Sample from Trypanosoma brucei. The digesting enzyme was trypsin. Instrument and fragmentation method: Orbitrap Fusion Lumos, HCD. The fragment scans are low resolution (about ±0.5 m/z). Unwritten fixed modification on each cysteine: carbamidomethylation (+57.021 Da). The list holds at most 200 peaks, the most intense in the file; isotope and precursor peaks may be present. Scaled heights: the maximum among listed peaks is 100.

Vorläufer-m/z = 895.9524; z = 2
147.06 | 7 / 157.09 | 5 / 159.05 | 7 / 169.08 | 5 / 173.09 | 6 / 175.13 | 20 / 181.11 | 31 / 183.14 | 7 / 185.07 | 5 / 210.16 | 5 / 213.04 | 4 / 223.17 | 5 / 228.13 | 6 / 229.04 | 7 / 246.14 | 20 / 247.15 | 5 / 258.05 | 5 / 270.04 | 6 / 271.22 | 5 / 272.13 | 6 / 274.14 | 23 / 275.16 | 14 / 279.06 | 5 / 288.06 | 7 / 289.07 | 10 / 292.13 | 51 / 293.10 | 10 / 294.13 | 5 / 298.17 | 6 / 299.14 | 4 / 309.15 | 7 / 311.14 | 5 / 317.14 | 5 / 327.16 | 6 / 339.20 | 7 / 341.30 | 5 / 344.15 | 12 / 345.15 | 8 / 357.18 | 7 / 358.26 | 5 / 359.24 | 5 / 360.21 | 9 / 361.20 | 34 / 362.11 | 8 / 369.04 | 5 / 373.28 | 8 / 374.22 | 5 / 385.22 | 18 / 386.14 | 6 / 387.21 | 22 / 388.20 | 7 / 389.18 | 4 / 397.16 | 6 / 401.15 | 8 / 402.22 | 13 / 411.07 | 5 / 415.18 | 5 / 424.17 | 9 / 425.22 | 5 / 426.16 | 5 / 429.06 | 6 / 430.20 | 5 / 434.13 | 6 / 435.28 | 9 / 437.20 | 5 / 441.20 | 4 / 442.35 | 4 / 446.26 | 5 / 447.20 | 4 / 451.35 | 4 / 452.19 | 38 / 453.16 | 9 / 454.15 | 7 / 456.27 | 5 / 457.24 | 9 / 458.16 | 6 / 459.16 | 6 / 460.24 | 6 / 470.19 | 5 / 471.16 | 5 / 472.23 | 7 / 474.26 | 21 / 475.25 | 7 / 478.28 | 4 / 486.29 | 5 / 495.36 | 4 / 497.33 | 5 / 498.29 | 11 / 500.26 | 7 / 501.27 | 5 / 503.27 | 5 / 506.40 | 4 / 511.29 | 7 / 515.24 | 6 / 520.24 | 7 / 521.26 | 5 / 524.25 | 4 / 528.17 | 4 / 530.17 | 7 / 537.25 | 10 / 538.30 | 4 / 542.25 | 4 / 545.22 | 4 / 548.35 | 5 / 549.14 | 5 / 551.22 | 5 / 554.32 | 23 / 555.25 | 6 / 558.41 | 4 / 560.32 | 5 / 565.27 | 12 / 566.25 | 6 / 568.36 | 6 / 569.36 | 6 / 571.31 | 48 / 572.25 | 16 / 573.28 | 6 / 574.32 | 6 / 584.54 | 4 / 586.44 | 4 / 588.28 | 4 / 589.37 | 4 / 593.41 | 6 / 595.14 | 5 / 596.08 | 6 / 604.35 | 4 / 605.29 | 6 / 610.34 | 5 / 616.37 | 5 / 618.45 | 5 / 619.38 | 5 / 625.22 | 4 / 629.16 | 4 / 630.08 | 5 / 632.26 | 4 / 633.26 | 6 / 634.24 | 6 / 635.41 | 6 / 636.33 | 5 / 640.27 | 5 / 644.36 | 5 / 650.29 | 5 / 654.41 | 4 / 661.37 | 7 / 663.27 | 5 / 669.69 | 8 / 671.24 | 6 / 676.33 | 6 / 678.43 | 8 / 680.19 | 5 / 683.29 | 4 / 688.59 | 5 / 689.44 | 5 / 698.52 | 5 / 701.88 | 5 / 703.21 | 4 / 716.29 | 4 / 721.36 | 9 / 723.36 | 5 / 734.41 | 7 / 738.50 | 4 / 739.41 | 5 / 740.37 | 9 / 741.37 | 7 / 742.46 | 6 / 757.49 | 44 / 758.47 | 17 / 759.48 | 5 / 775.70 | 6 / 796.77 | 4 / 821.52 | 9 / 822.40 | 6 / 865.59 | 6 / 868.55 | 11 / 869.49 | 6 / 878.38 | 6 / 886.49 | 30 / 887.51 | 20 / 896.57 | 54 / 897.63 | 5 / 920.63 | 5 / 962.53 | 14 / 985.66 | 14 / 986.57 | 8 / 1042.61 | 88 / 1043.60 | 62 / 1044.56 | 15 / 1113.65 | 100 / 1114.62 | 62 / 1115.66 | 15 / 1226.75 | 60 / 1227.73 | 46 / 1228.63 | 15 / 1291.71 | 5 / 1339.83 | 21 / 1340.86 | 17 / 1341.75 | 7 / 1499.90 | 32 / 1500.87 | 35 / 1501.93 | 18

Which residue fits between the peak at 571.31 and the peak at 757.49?
Gap 186.18: tryptophan (W), residue mass 186.08.

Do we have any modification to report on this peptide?
No modifications to list.

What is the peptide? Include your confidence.
YQCLLAGVEWPLGER (99%)

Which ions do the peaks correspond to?
175.13 = y1, 361.20 = y3, 474.26 = y4, 571.31 = y5, 757.49 = y6, 886.49 = y7, 985.66 = y8, 1042.61 = y9, 1113.65 = y10, 1226.75 = y11, 1339.83 = y12, 1499.90 = y13, 292.13 = b2, 452.19 = b3, 565.27 = b4, 678.43 = b5, 344.15 = y3-NH3, 456.27 = y4-H2O, 457.24 = y4-NH3, 554.32 = y5-NH3, 739.41 = y6-H2O, 740.37 = y6-NH3, 868.55 = y7-H2O, 274.14 = b2-H2O, 435.28 = b3-NH3, 661.37 = b5-NH3, 424.17 = a3, 537.25 = a4, 721.36 = a6, 159.05 = imm. W, 362.11 = y3 iso1, 453.16 = b3 iso1, 475.25 = y4 iso1, 555.25 = y5-NH3 iso1, 566.25 = b4 iso1, 572.25 = y5 iso1, 758.47 = y6 iso1, 986.57 = y8 iso1, 1043.60 = y9 iso1, 1114.62 = y10 iso1, 1227.73 = y11 iso1, 1340.86 = y12 iso1, 1500.87 = y13 iso1

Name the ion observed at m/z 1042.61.
Assignment for m/z 1042.61: y9, i.e. the last 9 residues (GVEWPLGER), charge 1+.